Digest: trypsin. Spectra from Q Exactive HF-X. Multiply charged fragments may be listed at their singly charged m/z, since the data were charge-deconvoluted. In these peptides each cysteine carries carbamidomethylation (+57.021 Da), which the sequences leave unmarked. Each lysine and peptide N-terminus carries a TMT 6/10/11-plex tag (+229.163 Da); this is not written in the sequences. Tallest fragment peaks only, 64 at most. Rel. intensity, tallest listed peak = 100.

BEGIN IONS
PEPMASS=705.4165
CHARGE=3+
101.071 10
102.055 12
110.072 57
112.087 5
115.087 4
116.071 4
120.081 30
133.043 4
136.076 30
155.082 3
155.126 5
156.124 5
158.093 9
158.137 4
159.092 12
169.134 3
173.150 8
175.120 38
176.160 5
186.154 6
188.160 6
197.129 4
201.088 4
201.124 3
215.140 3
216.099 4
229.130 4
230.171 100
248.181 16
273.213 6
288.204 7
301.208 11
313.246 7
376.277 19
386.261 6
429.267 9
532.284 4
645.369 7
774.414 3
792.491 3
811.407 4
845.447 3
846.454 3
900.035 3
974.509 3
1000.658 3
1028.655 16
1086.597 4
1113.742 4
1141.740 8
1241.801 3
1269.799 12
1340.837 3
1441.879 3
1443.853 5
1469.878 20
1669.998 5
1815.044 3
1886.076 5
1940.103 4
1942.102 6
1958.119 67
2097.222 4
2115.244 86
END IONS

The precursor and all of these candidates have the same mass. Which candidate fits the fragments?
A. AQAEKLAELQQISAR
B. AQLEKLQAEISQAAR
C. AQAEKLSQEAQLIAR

B fits best.

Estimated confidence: 0.99
Matched peaks:
- y1, 175.12
- y5, 532.28
- y6, 645.37
- y7, 774.41
- y8, 845.45
- y10, 1086.60
- y11, 1443.85
- b1, 301.21
- b2, 429.27
- b5, 1028.66
- b6, 1141.74
- b7, 1269.80
- b8, 1340.84
- b9, 1469.88
- b11, 1670.00
- y1-NH3, 158.09
- y2-NH3, 229.13
- a1, 273.21
- a5, 1000.66
- a6, 1113.74
- a7, 1241.80
- a9, 1441.88
- imm Q, 101.07
- imm E, 102.06
- imm R-NH3, 112.09
- cleaved tag, 230.17
- y8 iso1, 846.45